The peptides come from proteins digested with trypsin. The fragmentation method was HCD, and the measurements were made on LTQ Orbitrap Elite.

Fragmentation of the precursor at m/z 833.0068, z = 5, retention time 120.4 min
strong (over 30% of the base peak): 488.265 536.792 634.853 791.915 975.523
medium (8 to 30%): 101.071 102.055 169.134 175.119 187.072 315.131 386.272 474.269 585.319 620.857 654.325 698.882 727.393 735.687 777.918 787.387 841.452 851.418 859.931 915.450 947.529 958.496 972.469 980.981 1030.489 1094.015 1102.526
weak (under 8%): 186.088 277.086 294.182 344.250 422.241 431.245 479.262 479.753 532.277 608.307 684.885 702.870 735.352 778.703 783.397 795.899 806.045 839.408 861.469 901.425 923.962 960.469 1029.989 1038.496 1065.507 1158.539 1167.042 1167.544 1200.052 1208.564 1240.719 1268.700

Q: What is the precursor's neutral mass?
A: (m/z − 1.00728) × 5 = 4159.998 Da.

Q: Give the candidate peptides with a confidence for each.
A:
1. (tmt)-RPQYSNPPVQGEVM(ox)EGADNQGAGEQGRPVRQNMYR - confident

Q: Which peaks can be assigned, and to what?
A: 175.119 y_1+, 532.277 y_8++, 702.870 y_11++, 795.899 y_13++, 859.931 y_15++, 923.962 y_16++, 980.981 y_17++, 654.325 y_17+++, 1038.496 y_18++, 1102.526 y_20++, 735.352 y_20+++, 1167.042 y_21++, 1030.489 y_28+++, 386.272 b_1+, 431.245 b_5++, 975.523 b_6+, 488.265 b_6++, 536.792 b_7++, 585.319 b_8++, 1268.700 b_9+, 634.853 b_9++, 698.882 b_10++, 727.393 b_11++, 791.915 b_12++, 841.452 b_13++, 787.387 y_13-NH3++, 851.418 y_15-NH3++, 915.450 y_16-NH3++, 972.469 y_17-NH3++, 1029.989 y_18-NH3++, 1065.507 y_19-NH3++, 1094.015 y_20-NH3++, 1158.539 y_21-NH3++, 422.241 b_5-H2O++, 958.496 b_6-NH3+, 479.262 b_6-H2O++, 479.753 b_6-NH3++, 783.397 b_12-NH3++, 947.529 a_6+, 186.088 QG internal, 187.072 GE internal, 277.086 M(ox)E internal, 294.182 PPV internal, 315.131 QGE internal, 608.307 PPVQGE internal, 101.071 imm. Q, 102.055 imm. E, 735.687 y_20+++ iso1, 1167.544 y_21++ iso1

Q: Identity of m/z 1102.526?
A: The ion at m/z 1102.526 is y_20++, corresponding to the last 20 residues (GADNQGAGEQGRPVRQNMYR), charge 2+.